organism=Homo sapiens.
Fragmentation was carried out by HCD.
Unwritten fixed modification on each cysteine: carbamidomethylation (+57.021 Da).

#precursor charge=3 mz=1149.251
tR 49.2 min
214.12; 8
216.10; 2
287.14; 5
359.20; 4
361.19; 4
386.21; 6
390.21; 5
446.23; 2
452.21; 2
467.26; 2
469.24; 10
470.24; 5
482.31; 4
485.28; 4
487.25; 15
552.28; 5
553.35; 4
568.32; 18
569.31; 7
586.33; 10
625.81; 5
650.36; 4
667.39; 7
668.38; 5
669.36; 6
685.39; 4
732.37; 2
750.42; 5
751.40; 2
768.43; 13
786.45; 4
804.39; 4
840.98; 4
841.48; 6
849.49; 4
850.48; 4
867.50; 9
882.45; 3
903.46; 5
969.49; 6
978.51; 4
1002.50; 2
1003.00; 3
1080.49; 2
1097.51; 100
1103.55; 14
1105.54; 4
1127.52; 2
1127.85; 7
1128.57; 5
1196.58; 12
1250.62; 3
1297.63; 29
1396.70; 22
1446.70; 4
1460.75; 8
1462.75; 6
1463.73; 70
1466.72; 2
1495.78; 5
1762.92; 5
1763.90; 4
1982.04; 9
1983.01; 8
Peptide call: TKMKEIAEAYLGKTVTN(deam)AVVTVPAYFNDSQR [0.60]; alternatively TKMKEIAEAYLGKTVTNAVVTVPAYFNDSQR at M+1 [0.30]
Either deamidation, or the instrument picked a heavier isotope.
From protein: Heat shock cognate 71 kDa protein (HSPA8, P11142)
Protein positions: 125-155
Observed mass: 3444.731 Da
Peak assignments for the leading candidate: {"1097.51": "y9", "1297.63": "y11", "1396.70": "y12", "1196.58": "y10", "1983.01": "y18", "1495.78": "y13", "390.21": "y3", "361.19": "b3", "1080.49": "y9-NH3"}